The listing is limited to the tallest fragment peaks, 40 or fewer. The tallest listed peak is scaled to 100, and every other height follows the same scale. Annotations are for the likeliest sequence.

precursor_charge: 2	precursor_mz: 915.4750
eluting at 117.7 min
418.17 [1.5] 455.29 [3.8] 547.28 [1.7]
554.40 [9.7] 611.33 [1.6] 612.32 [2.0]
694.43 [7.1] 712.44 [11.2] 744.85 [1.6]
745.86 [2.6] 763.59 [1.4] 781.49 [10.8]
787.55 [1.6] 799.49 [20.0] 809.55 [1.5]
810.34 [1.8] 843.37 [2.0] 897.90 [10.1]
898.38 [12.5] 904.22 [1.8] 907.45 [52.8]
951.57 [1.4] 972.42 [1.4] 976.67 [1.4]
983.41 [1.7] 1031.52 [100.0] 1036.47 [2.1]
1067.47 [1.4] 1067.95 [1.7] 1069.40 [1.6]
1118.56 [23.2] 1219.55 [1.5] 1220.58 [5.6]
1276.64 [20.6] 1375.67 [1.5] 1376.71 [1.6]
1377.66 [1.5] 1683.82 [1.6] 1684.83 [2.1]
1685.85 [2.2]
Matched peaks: 455.29 (b4), 547.28 (y5), 554.40 (b5), 694.43 (b7-H2O), 712.44 (b7), 781.49 (b8-H2O), 799.49 (b8), 907.45 (p-NH3²⁺), 1031.52 (y9), 1118.56 (y10), 1276.64 (y12), 1683.82 (b16)
Leading candidate: VIELVGTSPNSWEEAAK
Estimated confidence: secure
Calculated monoisotopic mass: 1828.9207 Da
Explained intensity: 79%
Bond coverage: 6 of 16
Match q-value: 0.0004
Protein match: Transporter (dsmv_0115, S7TUF6)
Protein positions: 8-24
Organism: Desulfococcus multivorans
Order taken from the database: V1-L4, G6-T7, P9-W12, E13-A16

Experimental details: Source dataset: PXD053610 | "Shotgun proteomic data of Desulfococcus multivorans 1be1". Sampled organism(s): Desulfococcus multivorans DSM 2059. Cleaved with trypsin. Instrument of acquisition: Bruker Daltonics amaZon series. MS2 resolution: low (0.5 m/z tolerance).